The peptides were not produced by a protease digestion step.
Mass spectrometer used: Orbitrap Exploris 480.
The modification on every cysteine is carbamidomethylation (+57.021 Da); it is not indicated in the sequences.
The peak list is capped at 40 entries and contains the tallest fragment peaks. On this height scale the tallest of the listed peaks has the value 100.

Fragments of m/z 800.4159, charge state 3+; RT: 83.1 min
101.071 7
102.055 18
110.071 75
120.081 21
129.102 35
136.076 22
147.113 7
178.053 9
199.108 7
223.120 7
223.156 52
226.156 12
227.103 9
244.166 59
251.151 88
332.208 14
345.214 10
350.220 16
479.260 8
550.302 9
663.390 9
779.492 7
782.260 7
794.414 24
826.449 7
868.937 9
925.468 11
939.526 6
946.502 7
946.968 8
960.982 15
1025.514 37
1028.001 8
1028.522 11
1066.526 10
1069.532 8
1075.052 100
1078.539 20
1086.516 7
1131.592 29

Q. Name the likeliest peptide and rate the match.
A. HLVEALYLVCGERGFFYTPK 99%

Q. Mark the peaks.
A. 102.055 is imm E, 110.071 is imm H, 120.081 is imm F, 129.102 is y1-H2O, 136.076 is imm Y, 147.113 is y1, 199.108 is int. TP, 223.156 is a2, 226.156 is y2-H2O, 244.166 is y2, 251.151 is b2, 332.208 is b3-H2O, 345.214 is y3, 350.220 is b3, 479.260 is b4, 550.302 is b5, 663.390 is b6, 794.414 is p-H2O+++, 826.449 is b7, 868.937 is y14++, 925.468 is y15++, 939.526 is b8, 960.982 is y16++, 1025.514 is y17++, 1028.001 is b17++, 1066.526 is y18-NH3++, 1069.532 is b18-H2O++, 1075.052 is y18++, 1078.539 is b18++, 1131.592 is y19++

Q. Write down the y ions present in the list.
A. y1, y2, y3, y14, y15, y16, y17, y18 and y19.